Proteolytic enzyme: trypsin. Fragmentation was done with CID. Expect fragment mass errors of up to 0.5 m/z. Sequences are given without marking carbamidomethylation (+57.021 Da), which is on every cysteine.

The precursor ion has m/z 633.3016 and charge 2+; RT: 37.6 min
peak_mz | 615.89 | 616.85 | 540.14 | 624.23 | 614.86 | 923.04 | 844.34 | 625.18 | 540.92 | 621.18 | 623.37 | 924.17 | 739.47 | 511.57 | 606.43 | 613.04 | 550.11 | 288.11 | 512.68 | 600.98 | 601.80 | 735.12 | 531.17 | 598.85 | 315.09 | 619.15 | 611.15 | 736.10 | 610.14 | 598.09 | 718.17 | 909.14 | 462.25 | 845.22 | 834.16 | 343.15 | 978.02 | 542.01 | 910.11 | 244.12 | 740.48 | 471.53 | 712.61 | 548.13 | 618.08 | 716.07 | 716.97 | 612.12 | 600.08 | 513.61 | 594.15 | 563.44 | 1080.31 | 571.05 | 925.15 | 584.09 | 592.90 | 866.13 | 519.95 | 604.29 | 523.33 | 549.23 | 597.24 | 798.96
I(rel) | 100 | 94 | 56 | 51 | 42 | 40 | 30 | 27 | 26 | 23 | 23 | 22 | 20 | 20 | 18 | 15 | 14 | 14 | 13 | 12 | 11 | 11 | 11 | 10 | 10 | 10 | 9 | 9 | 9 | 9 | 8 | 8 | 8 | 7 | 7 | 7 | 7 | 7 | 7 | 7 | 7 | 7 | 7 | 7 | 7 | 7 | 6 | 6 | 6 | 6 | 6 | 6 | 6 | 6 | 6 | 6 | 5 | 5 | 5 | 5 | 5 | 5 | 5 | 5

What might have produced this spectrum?
SVGVGMNAM[Oxidation]DLR
Conf.: 99%

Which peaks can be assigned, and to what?
540.14 = y10 2+, 624.23 = prec-H2O 2+, 621.18 = y5, 511.57 = y9 2+, 550.11 = y4, 288.11 = y2, 735.12 = y6, 531.17 = b6, 315.09 = a4, 718.17 = y6-NH3, 462.25 = y8 2+, 343.15 = b4, 244.12 = b3